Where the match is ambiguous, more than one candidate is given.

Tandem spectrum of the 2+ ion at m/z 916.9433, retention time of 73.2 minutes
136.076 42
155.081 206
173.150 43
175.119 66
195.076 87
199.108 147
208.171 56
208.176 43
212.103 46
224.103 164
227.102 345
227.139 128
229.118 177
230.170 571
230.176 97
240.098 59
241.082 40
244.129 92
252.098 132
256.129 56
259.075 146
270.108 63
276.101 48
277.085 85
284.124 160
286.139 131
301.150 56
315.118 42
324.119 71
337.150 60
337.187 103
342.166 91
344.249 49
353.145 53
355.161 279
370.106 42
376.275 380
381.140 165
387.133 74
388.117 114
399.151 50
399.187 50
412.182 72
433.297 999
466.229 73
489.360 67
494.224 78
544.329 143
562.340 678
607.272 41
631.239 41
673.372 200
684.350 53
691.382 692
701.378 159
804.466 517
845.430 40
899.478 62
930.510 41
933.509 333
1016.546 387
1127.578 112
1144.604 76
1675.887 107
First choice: [+42.0106]-ALDGPEQM[+15.9949]ELEEGK[+229.1629] [confident, 99%]
Modifications: acetylation on the N-terminus, oxidation on M8 and a TMT 6/10/11-plex tag on K14 | Chemical formula: C74[13C]4H126N17[15N]O30S | Matched intensity: 74% | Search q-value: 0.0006 | Organism: Homo sapiens | Order not shown by the fragments: A1-L2, P5-M8
Fragment assignments: 155.08 (internal GP), 199.11 (internal PE-CO), 227.10 (internal PE), 227.14 (b_2), 229.12 (internal LD), 230.17 (intact tag), 259.08 (internal M[+15.9949]E-H2O), 270.11 (internal DGP), 276.10 (internal QM[+15.9949]), 277.09 (internal M[+15.9949]E), 284.12 (internal GPE), 286.14 (internal LDG), 337.15 (internal PEQ-H2O), 342.17 (b_3), 355.16 (internal PEQ), 376.28 (y_1), 399.15 (internal DGPE), 399.19 (b_4), 412.18 (internal GPEQ), 433.30 (y_2), 544.33 (y_3-H2O), 562.34 (y_3), 607.27 (b_6-H2O), 631.24 (internal PEQM[+15.9949]E), 673.37 (y_4-H2O), 691.38 (y_4), 804.47 (y_5), 933.51 (y_6), 1016.55 (y_7-CH4SO), 1144.60 (y_8-CH4SO)

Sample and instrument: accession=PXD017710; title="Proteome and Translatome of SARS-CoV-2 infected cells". The sample originates from Homo sapiens. Sample details: run type: fraction series; material: cells; fraction: 1. Enzyme used for proteolysis: trypsin. The spectra come from Q Exactive HF, and fragmentation was by HCD.